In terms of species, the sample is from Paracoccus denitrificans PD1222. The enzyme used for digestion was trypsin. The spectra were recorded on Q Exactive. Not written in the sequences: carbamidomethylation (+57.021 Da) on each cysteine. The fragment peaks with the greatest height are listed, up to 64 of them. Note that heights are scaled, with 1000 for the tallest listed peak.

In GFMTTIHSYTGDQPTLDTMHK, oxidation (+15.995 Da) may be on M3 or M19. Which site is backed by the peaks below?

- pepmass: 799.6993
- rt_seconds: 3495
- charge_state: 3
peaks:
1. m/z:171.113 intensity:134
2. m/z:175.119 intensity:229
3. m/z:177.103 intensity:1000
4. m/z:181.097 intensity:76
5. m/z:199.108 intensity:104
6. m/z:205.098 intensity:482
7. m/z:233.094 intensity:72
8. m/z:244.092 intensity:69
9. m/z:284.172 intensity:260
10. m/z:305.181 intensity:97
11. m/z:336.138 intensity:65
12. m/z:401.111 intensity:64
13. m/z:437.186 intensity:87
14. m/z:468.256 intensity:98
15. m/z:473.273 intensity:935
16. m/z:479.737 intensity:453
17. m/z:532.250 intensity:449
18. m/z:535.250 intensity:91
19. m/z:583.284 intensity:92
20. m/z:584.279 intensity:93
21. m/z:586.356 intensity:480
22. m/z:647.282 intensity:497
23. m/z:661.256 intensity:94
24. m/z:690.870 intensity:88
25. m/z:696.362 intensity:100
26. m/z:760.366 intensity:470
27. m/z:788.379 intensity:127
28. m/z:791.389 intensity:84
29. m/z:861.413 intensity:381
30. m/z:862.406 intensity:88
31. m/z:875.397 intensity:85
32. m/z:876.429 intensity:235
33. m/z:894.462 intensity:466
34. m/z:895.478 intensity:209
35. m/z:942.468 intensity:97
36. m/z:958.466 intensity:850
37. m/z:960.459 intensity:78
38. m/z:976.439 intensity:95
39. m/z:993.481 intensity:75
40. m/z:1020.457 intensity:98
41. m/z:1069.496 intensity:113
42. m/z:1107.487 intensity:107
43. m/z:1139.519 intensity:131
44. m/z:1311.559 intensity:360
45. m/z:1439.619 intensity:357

Assigned site M19: GFMTTIHSYTGDQPTLDTM[Oxidation]HK. The evidence from y5 at 647.282, y6 at 760.366 and y8 at 958.466 fits M19 and not M3.

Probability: 0.99
Peaks accounted for: y2 284.17, y4 532.25, y5 647.28, y6 760.37, y7 861.41, y8 958.47, y8^2 479.74, b2 205.10, b3 336.14, b4 437.19, b7 788.38, b10 1139.52, b12 1311.56, b13 1439.62, y4-64 468.26, y5-64 583.28, y8-64 894.46, y9-17 1069.50, y9-17^2 535.25, b9-18 1020.46, a2 177.10, internal-PT-28 171.11, internal-PT-18 181.10, internal-PT 199.11, internal-MT 233.09, internal-DQ 244.09